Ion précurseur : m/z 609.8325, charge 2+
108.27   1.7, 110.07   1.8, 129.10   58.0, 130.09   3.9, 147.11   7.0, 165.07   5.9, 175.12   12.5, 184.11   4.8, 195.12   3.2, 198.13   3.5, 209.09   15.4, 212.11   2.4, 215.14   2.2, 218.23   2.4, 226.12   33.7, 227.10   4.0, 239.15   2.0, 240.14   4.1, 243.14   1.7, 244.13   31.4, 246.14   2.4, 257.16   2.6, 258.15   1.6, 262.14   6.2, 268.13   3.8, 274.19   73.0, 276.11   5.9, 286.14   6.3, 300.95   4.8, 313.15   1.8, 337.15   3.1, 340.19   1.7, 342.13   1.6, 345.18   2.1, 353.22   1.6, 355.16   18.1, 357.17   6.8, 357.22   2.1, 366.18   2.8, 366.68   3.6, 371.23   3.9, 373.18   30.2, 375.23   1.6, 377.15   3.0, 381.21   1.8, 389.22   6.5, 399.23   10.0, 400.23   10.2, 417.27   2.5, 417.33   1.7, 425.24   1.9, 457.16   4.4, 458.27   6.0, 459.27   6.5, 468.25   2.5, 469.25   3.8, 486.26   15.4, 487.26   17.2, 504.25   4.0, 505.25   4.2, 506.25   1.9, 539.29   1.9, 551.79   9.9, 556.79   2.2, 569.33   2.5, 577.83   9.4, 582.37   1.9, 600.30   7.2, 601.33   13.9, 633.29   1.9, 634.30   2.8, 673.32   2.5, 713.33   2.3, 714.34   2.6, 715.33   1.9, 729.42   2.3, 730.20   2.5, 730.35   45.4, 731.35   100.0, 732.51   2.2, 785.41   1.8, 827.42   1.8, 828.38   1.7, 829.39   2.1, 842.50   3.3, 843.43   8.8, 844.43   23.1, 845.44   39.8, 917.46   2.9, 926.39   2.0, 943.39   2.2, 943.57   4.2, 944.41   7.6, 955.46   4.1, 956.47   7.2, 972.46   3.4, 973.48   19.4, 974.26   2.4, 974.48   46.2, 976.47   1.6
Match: M[Oxidation]QTLKPEIDK
Assignment confidence: 0.90
Lower-ranked matches: nothing close
Calculated mass: 1217.6326 Da
Error: +14.7 ppm
Explained intensity: 22%
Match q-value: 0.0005
Observed mass: 1217.650 Da
Fragment ions: y(1)-H2O = 129.10, y(1)-NH3 = 130.09, y(1) = 147.11, b(2)-CH4SO = 212.11, y(2)-H2O = 244.13, y(2) = 262.14, b(2) = 276.11, b(3)-CH4SO = 313.15, y(3)-H2O = 357.22, y(3) = 375.23, b(3) = 377.15, y(4)-H2O = 486.26, parent-CH4SO 2+ = 577.83, y(5) = 601.33, y(6) = 729.42, b(7)-NH3 = 827.42, y(7) = 842.50, b(7) = 844.43, y(8) = 943.57

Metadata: Experimental condition: material: bacterial cells; medium: meat simulation medium; time: exponential growth phase. Cleaved with trypsin. Spectra were acquired by HCD fragmentation; the instrument was Q Exactive HF-X.